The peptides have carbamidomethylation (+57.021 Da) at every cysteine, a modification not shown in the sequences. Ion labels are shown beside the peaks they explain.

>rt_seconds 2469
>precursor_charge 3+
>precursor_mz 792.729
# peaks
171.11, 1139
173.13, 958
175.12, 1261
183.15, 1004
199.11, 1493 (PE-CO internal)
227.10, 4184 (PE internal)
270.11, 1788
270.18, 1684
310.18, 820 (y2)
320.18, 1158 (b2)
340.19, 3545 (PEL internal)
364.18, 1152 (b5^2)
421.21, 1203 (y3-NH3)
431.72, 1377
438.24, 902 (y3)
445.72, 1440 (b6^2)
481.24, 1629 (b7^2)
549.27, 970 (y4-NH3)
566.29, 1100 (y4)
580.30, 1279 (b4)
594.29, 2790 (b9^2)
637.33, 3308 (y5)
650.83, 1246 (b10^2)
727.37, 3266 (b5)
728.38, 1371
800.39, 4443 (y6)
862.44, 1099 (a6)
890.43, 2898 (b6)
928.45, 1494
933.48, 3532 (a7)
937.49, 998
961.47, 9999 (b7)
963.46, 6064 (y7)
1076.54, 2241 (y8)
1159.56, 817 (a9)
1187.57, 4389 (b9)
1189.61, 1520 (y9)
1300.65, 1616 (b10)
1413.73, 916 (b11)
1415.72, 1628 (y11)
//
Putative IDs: {"(+26)-RHPYFYAPELLYYAQQYK": "85%"}
Calculated monoisotopic mass: 2375.1739 Da; Matched intensity: 85%; Bond coverage: 13 of 17; Neutral mass: 2375.165 Da

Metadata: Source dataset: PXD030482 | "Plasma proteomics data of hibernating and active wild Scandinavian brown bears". The sample was taken from Ursus arctos arctos. Recorded for this sample: material: blood plasma (EDTA); extract: 50K MWCO filter permeate. The protein sample was treated with trypsin for digestion. Acquisition details: instrument Q Exactive HF, fragmentation HCD.